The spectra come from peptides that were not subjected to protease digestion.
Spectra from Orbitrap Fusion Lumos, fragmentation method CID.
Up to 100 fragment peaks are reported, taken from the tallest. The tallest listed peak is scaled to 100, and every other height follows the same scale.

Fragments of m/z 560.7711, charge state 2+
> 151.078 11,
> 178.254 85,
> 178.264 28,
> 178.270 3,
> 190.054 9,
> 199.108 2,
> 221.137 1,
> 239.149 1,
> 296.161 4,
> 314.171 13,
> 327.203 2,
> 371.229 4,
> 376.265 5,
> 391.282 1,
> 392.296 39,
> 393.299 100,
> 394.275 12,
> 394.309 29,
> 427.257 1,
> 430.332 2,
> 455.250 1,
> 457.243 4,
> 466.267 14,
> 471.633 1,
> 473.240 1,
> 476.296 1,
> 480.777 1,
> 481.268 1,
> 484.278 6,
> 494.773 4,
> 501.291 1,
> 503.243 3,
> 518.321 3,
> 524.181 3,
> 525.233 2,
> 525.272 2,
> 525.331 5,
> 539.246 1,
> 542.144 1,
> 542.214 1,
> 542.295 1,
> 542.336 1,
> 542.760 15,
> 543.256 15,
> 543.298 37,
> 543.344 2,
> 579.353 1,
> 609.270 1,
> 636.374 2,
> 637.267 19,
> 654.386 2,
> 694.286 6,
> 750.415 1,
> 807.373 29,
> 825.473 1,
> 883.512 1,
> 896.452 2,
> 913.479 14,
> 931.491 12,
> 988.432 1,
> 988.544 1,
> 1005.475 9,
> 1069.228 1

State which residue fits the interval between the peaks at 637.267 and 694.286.
The spacing of 57.019 matches glycine (G), whose residue mass is 57.021.

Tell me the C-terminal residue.
Proline, written P.

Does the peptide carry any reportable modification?
Yes. Modification entry: acetylation on the N-terminus and oxidation on M1.

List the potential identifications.
[Acetyl]-M[Oxidation]YNGIGLPTP
Est. probability: 99%
Runners-up: -

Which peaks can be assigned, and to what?
  190.054 b1
  199.108 y2-H2O
  296.161 y3-H2O
  314.171 y3
  427.257 y4
  466.267 y5-H2O
  484.278 y5
  524.181 b4
  579.353 y6-H2O
  609.270 a5
  636.374 y7-H2O
  637.267 b5
  654.386 y7
  694.286 b6
  750.415 y8-H2O
  807.373 b7
  913.479 y9-H2O
  931.491 y9
  1005.475 b9

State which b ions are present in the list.
b1, b4, b5, b6, b7 and b9.

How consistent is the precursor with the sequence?
Compared with the calculated m/z (560.7708), the error amounts to +0.5 ppm.

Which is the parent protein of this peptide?
Serine/arginine repetitive matrix protein 2 (SRRM2, Q9UQ35), residues 1 to 10.

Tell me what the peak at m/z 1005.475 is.
Ion: b9. m/z: 1005.475. Corresponds to the first 9 residues (MYNGIGLPT), charge 1+.